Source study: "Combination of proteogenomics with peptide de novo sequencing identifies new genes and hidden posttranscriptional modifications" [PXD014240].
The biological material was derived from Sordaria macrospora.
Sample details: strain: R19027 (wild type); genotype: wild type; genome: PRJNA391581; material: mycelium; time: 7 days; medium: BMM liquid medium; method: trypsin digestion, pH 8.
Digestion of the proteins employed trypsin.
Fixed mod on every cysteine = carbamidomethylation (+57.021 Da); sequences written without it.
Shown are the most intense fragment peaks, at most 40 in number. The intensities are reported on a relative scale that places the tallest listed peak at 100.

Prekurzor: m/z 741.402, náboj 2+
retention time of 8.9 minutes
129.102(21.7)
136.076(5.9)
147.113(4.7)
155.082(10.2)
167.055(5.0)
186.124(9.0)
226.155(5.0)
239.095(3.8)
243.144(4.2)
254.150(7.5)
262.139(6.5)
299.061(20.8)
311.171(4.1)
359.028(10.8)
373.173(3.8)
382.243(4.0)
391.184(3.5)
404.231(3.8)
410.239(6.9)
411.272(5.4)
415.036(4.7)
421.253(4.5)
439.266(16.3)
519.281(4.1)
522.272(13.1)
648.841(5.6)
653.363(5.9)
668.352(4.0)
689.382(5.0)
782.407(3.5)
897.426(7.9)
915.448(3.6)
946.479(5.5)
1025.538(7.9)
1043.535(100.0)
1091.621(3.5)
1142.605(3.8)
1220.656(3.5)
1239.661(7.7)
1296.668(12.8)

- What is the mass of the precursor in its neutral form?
  With 1.00728 as the proton mass, (m/z − 1.00728) × 2 = 1480.789 Da.

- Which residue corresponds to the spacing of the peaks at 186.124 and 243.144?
  The match is glycine (G): gap 57.020, residue mass 57.021.

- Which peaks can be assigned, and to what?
    147.113 y1
  262.139 y2
  391.184 y3
  519.281 y4
  689.382 y6
  946.479 y9
  1043.535 y10
  522.272 y10++
  1142.605 y11
  1239.661 y12
  1296.668 y13
  648.841 y13++
  186.124 b2
  243.144 b3
  439.266 b5
  1091.621 b12
  1220.656 b13
  668.352 b14++
  129.102 y1-H2O
  373.173 y3-H2O
  1025.538 y10-H2O
  421.253 b5-H2O
  411.272 a5
  155.082 int(GP)
  254.150 int(GPV)
  382.243 int(KGPV)

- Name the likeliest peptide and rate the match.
  GKGPVPGAEGLKEDK [99%]